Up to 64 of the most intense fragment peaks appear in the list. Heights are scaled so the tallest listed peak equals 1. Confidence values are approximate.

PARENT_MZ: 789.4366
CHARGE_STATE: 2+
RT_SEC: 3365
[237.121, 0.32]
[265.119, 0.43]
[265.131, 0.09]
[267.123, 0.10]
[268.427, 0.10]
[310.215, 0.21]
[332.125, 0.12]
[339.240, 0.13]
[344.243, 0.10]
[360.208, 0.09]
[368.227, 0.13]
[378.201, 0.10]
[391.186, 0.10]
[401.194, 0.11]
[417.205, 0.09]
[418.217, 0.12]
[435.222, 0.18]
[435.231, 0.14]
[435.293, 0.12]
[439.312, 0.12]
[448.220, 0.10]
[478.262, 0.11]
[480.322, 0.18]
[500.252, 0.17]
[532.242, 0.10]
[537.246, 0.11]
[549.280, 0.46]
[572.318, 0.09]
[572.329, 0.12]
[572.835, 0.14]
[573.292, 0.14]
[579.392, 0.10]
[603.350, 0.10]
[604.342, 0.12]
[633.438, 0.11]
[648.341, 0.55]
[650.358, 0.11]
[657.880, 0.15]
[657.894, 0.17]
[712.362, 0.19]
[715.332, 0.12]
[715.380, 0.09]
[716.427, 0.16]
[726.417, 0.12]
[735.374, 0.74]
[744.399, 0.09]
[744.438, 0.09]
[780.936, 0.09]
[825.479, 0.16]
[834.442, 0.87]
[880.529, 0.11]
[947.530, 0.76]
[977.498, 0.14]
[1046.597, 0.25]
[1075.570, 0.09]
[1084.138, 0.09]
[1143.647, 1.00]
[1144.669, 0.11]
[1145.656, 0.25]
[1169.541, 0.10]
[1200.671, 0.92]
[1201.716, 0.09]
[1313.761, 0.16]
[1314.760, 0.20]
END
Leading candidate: TYIGPVLVSVNPYR, 99%
Mods: none
Molecular formula: C74H116N18O20
Bond coverage: 10 of 13
Protein match: Unconventional myosin-Ic (MYO1C, O00159)
Residues: 78-91
Organism: Homo sapiens
Cleavage: one end was not made by the enzyme
Order not shown by the fragments: T1-Y2, P12-R14
Peak labels:
237.121,a2
265.119,b2
378.201,b3
418.217,y3-NH3
435.222,b4
435.231,y3
532.242,y4-NH3
549.280,y4
572.329,y10++
572.835,y10++ iso1
648.341,y5
726.417,b7-H2O
735.374,y6
744.438,b7
780.936,precursor-NH3++
825.479,b8-H2O
834.442,y7
947.530,y8
1046.597,y9
1143.647,b11
1200.671,y11
1313.761,y12
1314.760,y12 iso1

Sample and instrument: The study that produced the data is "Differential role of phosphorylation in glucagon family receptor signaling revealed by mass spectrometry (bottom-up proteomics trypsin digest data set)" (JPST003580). The sample was prepared from Homo sapiens. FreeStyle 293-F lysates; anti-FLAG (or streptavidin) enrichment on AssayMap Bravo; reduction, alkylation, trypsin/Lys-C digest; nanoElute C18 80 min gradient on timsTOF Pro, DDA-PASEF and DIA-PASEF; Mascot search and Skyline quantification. Conditions of this sample: strain: FreeStyle 293-F; material: cells; treatment: vehicle (DMSO); time: 10 min. The sample was digested using trypsin.